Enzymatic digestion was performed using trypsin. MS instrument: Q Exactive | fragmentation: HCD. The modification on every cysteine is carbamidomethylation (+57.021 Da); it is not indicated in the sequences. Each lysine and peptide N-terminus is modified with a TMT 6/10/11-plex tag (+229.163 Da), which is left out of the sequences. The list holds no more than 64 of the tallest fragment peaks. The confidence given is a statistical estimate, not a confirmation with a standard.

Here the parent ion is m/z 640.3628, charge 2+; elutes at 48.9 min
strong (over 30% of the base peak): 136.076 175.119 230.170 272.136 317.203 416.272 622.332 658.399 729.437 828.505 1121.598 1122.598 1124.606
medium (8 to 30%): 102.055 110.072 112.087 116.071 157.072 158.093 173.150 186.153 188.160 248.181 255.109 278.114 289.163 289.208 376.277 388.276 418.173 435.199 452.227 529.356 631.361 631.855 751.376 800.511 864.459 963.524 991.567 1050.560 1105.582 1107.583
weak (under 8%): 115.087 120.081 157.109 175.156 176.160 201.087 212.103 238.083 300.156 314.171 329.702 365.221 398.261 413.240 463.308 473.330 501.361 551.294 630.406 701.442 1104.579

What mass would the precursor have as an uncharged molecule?
First m/z − 1.00728, then × 2: 1278.711 Da.

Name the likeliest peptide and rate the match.
SVIEAVYNR, 99%

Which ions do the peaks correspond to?
102.055 imm. E | 112.087 imm. R-NH3 | 136.076 imm. Y | 157.109 y1-H2O | 158.093 y1-NH3 | 175.119 y1 | 201.087 internal-EA | 230.170 intact tag | 272.136 y2-NH3 | 278.114 internal-YN | 289.163 y2 | 289.208 a1 | 300.156 internal-EAV | 314.171 internal-IEA | 317.203 b1 | 388.276 a2 | 398.261 b2-H2O | 413.240 internal-VIEA | 416.272 b2 | 435.199 y3-NH3 | 452.227 y3 | 501.361 a3 | 529.356 b3 | 551.294 y4 | 622.332 y5 | 630.406 a4 | 631.361 prec-H2O(2+) | 631.855 prec-NH3(2+) | 658.399 b4 | 701.442 a5 | 729.437 b5 | 751.376 y6 | 800.511 a6 | 828.505 b6 | 864.459 y7 | 963.524 y8 | 991.567 b7